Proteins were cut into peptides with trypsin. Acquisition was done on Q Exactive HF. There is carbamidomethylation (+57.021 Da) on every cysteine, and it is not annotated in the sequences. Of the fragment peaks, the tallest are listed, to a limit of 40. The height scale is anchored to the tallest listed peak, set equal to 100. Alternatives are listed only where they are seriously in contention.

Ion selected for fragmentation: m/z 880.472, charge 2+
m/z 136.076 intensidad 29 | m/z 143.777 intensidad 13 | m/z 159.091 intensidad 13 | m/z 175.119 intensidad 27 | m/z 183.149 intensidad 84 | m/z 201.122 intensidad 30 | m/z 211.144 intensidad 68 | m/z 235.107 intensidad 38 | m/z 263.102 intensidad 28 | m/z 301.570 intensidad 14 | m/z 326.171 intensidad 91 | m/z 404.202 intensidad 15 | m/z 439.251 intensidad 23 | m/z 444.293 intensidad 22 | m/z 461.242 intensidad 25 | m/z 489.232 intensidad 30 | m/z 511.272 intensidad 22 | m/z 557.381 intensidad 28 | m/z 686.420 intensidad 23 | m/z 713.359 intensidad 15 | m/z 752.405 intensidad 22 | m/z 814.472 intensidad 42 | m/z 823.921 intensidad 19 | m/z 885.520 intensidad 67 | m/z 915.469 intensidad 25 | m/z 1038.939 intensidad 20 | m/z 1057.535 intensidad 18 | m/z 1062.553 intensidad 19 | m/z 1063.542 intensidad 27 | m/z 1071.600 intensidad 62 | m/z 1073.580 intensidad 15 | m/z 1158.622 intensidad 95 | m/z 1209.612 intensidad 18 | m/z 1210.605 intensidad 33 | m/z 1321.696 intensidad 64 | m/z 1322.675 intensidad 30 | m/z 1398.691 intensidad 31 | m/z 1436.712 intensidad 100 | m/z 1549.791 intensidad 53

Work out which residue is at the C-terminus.
Arginine, i.e. R.

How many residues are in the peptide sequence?
Residues: 15.

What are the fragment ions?
y1 +R = 175.119, y4 +GLV = 444.293, y5 +L = 557.381, y6 +E = 686.420, y7 +Q = 814.472, y8 +A = 885.520, y9 +W = 1071.600, y10 +S = 1158.622, y11 +Y = 1321.696, y12 +D = 1436.712, y13 +I = 1549.791, y14 2+ +P = 823.921, b2 +IP = 211.144, b4 +ID = 439.251, a2 = 183.149, internal-PID = 326.171, internal-PIDY = 489.232, Y immonium = 136.076, W immonium = 159.091

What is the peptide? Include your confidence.
1. IPIDYSWAQELGLVR (confidence 0.99)